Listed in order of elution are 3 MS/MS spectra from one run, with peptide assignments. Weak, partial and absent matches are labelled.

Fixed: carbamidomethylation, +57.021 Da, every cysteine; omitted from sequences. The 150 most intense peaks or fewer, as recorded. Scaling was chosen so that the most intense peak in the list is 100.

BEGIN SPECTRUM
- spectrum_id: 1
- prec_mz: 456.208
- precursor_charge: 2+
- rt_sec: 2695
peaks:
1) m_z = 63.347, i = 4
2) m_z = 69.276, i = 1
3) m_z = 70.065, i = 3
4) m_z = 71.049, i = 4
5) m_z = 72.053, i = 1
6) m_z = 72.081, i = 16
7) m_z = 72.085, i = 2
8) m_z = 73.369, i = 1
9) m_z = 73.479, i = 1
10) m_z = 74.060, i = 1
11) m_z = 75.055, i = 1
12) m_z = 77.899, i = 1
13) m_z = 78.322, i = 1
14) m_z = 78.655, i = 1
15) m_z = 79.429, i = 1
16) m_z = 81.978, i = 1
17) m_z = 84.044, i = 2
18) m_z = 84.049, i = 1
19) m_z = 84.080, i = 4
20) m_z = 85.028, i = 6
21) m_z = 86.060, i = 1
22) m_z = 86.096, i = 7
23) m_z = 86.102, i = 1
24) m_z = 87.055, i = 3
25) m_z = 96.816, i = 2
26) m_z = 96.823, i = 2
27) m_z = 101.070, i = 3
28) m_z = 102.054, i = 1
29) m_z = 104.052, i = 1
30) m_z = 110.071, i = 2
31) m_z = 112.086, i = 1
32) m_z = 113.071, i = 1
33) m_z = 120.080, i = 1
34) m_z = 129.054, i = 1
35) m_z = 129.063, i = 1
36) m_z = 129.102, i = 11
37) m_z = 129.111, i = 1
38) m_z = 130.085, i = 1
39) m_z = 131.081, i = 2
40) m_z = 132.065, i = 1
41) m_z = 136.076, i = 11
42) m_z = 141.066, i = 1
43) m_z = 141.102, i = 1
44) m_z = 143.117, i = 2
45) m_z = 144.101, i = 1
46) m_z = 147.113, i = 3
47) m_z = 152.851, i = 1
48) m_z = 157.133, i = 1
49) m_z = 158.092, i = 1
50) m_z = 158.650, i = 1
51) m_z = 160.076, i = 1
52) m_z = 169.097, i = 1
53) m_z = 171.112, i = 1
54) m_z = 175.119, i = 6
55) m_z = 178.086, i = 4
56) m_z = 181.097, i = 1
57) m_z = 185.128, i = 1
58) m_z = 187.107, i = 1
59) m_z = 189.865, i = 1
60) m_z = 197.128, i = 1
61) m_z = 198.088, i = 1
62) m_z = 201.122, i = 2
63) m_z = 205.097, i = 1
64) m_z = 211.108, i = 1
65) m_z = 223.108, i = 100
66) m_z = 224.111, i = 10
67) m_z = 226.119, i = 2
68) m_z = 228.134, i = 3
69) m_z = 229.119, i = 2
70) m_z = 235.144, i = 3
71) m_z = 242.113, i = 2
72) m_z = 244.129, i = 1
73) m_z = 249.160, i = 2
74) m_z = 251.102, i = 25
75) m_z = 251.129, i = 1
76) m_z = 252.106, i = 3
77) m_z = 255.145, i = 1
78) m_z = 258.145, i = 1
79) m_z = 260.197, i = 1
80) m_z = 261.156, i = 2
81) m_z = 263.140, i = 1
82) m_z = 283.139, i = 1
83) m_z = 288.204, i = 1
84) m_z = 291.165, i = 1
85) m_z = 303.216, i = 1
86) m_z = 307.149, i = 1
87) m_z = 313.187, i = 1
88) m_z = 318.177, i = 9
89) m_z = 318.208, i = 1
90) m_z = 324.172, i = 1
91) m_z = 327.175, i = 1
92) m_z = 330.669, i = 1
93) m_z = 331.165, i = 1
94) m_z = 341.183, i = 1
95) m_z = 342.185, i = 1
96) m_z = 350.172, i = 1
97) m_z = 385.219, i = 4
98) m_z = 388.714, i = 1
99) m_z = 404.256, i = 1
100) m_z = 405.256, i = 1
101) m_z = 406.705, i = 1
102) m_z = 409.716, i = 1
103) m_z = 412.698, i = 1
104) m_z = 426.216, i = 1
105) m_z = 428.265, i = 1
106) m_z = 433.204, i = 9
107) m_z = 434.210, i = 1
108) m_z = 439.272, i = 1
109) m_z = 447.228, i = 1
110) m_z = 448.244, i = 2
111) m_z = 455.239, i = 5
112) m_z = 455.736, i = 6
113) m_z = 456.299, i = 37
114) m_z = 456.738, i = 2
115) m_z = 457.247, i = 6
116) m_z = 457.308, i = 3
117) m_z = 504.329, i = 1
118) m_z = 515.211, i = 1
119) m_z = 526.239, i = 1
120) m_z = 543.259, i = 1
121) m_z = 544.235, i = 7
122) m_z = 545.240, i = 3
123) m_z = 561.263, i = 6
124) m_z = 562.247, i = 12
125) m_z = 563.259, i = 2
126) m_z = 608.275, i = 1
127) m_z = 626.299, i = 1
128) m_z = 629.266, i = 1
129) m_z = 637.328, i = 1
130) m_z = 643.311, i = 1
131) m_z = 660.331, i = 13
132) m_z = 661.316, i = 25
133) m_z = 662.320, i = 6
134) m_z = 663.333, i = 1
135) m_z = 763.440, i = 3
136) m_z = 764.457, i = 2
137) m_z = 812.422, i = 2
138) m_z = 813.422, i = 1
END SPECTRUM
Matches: {"SYVQ(deam)DGNK": "fairly high, 90%"}
Backbone bonds with an ion: 6 of 7
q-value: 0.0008
Fragment matches: 223.108 -> a2+, 251.102 -> b2+, 661.316 -> y6+, 72.081 -> immonium V, 562.247 -> y5+, 136.076 -> immonium Y, 129.102 -> y1-H2O+, 224.111 -> a2+ M+1, 433.204 -> y4+, 318.177 -> y3+, 544.235 -> y5-H2O+, 662.320 -> y6+ M+1, 84.080 -> immonium K-NH3, 235.144 -> internal YV-CO, 87.055 -> immonium N, 147.113 -> y1+, 252.106 -> b2+ M+1, 545.240 -> y5-H2O+ M+1, 261.156 -> y2+, 229.119 -> internal VQ(deam), 201.122 -> internal VQ(deam)-CO, 130.085 -> y1-NH3+, 263.140 -> internal YV, 434.210 -> y4+ M+1, 350.172 -> b3+, 331.165 -> y6++, 244.129 -> y2-NH3+

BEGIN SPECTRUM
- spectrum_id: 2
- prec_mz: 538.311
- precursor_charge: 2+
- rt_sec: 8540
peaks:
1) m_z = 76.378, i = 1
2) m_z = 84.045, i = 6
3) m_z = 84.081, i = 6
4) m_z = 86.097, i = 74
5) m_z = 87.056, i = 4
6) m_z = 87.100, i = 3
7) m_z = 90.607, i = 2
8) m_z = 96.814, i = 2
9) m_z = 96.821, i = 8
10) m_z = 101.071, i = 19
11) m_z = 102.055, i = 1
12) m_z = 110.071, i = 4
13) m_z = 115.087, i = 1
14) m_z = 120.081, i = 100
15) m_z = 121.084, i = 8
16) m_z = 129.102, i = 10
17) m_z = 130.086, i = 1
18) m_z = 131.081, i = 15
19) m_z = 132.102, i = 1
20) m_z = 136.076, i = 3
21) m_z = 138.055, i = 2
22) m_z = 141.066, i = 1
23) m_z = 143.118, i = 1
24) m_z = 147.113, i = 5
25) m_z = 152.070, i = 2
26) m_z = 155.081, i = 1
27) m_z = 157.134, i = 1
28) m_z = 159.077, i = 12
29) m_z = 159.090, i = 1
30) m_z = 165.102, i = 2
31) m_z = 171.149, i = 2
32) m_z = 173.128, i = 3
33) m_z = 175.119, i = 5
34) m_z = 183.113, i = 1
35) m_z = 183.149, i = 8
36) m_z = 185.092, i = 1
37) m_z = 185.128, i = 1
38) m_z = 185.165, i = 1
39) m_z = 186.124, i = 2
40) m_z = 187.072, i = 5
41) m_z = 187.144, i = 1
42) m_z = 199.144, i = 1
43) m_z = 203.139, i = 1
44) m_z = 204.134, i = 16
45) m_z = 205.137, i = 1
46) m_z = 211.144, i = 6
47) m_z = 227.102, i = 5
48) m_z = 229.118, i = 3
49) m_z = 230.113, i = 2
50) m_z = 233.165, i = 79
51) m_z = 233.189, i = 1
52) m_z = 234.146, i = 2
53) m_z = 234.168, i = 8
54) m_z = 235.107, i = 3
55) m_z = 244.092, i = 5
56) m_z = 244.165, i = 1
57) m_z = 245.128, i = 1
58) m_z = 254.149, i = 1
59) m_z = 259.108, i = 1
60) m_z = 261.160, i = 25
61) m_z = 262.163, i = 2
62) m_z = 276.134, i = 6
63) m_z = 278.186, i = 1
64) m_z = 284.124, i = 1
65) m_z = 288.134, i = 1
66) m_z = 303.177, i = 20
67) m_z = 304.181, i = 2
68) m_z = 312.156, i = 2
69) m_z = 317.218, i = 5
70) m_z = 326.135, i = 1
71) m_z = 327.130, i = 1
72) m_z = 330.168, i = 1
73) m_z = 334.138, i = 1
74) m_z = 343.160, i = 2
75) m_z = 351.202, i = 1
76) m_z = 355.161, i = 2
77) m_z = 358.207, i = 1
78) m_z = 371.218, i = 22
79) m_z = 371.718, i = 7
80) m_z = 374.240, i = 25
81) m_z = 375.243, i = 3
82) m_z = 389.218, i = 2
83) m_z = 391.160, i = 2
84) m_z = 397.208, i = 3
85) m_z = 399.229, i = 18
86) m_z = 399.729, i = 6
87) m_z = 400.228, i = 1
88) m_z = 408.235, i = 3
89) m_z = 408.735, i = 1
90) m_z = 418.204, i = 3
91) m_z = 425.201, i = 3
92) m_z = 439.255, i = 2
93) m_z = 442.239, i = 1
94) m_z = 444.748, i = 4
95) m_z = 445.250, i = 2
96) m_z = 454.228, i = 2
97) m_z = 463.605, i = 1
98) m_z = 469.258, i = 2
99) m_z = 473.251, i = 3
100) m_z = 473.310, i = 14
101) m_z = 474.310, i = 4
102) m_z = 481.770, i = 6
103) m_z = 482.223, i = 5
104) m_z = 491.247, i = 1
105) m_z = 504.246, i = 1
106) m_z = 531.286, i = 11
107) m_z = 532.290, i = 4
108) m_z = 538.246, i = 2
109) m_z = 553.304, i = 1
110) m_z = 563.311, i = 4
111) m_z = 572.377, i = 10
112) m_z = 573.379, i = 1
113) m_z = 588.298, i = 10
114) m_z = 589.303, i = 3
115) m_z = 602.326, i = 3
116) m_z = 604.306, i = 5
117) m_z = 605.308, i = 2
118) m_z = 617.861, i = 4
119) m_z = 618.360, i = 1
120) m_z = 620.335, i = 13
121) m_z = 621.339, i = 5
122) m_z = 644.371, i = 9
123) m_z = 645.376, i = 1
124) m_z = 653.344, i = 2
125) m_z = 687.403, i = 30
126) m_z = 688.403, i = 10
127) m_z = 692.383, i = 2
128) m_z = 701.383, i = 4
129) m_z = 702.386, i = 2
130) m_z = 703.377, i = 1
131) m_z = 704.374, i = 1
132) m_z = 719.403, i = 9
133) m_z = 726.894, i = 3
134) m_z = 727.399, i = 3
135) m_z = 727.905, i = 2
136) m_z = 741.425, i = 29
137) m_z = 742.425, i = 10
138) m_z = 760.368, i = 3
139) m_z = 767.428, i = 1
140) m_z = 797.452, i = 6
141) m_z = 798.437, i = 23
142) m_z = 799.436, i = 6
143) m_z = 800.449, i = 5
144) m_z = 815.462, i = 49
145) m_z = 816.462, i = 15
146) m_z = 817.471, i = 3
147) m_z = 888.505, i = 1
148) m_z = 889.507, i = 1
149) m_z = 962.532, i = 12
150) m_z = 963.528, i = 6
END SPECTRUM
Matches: {"IFLVVENNK": "low, 45%", "ILFVVENNK": "very low, 30%"}
Fragment matches for the first candidate: 120.081 -> immonium F, 233.165 -> a2+, 86.097 -> immonium L/I, 815.462 -> b7+, 374.240 -> b3+, 261.160 -> b2+, 798.437 -> b7-NH3+, 399.229 -> y7-H2O++, 816.462 -> b7+ M+1, 473.310 -> b4+, 962.532 -> y8+, 129.102 -> y1-H2O+, 572.377 -> b5+, 121.084 -> immonium F M+1, 234.168 -> a2+ M+1, 84.045 -> immonium E-H2O, 399.729 -> y7-H2O++ M+1, 797.452 -> b7-H2O+, 481.770 -> y8++, 963.528 -> y8+ M+1, 799.436 -> b7-NH3+ M+1, 84.081 -> immonium K-NH3, 147.113 -> y1+, 244.092 -> internal EN, 87.056 -> immonium N, 474.310 -> b4+ M+1, 817.471 -> b7+ M+2, 408.235 -> y7++, 87.100 -> immonium L/I M+1, 229.118 -> internal VE, 473.251 -> y8-NH3++, 375.243 -> b3+ M+1, 262.163 -> b2+ M+1, 171.149 -> internal VV-CO, 343.160 -> internal VEN, 130.086 -> y1-NH3+, 504.246 -> y4+, 400.228 -> y7-H2O++ M+2, 573.379 -> b5+ M+1, 102.055 -> immonium E, 408.735 -> y7++ M+1, 199.144 -> internal VV

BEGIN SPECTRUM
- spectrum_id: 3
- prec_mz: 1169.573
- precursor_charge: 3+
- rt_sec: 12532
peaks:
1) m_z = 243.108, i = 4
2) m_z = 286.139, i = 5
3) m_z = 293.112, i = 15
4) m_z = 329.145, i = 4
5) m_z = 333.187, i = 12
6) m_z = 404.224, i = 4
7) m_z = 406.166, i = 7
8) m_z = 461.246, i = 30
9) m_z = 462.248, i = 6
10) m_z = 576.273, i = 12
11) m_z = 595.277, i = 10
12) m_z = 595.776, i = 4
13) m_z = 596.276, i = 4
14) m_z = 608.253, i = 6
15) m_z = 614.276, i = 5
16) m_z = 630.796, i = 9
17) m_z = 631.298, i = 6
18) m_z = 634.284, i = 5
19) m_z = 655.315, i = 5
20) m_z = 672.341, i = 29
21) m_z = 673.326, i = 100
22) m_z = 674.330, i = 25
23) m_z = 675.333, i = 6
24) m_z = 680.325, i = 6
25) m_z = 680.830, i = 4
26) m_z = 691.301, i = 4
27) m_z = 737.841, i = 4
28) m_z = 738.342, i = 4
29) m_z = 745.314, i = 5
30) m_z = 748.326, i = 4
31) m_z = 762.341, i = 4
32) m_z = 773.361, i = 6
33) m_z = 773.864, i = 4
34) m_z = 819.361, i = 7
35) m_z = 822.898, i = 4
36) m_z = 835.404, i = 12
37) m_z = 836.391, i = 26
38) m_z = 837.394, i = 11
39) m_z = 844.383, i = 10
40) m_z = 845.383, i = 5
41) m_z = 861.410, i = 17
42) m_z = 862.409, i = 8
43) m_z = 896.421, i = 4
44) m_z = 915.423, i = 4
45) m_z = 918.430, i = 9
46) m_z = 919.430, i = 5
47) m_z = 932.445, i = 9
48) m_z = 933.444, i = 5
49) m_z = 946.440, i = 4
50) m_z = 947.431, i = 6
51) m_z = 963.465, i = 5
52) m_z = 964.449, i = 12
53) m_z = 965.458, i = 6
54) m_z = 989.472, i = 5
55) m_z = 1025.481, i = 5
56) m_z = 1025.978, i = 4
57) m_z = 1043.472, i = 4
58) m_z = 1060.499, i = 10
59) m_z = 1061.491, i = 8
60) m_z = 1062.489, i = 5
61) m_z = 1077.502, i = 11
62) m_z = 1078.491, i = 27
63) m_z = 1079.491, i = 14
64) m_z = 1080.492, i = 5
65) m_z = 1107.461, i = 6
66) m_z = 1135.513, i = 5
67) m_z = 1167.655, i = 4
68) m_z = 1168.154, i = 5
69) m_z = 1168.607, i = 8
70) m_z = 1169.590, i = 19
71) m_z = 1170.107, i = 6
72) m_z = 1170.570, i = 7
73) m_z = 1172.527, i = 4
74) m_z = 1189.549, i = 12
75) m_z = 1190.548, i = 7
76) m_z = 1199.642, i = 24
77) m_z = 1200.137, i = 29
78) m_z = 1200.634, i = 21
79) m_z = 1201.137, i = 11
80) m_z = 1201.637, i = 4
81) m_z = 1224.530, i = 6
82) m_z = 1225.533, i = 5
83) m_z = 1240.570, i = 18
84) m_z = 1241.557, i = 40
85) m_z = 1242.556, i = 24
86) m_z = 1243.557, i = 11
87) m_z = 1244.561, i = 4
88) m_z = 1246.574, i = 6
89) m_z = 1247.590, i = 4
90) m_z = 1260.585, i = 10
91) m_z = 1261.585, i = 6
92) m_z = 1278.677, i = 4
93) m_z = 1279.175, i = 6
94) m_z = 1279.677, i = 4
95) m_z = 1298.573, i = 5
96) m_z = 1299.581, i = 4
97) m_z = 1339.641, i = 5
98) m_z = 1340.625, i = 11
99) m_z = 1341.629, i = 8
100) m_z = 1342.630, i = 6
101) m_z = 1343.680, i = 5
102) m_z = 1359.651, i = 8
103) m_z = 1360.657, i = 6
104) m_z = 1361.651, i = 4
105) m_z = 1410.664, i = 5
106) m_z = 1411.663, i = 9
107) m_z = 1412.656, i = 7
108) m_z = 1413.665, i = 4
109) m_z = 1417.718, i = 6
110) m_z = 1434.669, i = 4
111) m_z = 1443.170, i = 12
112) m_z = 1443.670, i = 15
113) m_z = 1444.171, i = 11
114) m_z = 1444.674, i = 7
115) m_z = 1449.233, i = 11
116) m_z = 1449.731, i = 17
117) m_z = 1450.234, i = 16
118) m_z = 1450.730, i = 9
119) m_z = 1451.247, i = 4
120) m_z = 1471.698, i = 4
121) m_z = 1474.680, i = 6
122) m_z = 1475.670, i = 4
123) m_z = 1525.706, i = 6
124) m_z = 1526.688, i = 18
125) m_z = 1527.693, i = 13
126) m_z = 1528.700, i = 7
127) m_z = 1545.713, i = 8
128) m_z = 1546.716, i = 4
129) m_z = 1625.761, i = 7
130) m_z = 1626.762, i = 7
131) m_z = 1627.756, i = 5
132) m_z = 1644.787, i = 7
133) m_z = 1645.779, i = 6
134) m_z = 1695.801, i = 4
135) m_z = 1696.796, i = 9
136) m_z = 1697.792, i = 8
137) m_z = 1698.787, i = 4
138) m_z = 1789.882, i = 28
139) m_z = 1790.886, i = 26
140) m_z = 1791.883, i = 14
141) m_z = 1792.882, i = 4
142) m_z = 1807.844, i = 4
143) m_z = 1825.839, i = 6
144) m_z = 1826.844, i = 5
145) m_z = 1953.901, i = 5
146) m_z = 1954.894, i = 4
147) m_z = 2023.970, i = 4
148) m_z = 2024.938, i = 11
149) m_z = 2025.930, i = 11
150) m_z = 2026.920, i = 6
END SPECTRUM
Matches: {"YELSDPDEGTPPVLATTPIFDM(ox)DLPQRLETK via the M+2 peak": "low, 50%"}
Fragment matches: 672.341 -> y11-H2O++, 1200.137 -> y21++ M+1, 1199.642 -> y21++, 1200.634 -> y21++ M+2, 1449.731 -> y26++ M+1, 1450.234 -> y26++ M+2, 293.112 -> b2+, 1449.233 -> y26++, 1201.137 -> y21++ M+3, 1450.730 -> y26++ M+3, 1279.175 -> y23++ M+1, 1107.461 -> b10+, 608.253 -> b5+, 1343.680 -> y11-H2O+, 1279.677 -> y23++ M+2, 1278.677 -> y23++

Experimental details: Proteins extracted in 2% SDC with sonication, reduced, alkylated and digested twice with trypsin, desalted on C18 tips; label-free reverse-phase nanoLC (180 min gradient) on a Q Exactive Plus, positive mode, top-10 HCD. Sample conditions: organism: Synechococcus; treatment: uninfected. Enzyme used for proteolysis: trypsin. Fragmentation mode: HCD.